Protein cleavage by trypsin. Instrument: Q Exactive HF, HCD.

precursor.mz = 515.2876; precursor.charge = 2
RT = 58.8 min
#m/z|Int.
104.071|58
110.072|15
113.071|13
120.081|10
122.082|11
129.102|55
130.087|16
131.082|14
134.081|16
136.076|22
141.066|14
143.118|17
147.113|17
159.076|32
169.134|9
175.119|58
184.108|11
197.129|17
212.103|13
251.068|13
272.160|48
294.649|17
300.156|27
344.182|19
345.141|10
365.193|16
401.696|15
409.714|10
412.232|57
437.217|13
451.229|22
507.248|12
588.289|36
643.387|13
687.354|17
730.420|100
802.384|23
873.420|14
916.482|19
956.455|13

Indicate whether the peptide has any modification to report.
Yes. The peptide carries the following: carbamidomethylation on E2.

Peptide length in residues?
Peptide length = 8 residues.

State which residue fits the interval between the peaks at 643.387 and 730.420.
Spacing 87.033 -> serine (S), residue mass 87.032.

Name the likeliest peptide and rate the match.
LE[Carbamidomethyl]SLNIQR (0.85)

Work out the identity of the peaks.
175.119 -> y1 | 272.160 -> a2 | 300.156 -> b2 | 643.387 -> y5 | 730.420 -> y6 | 916.482 -> y7

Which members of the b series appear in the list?
b2.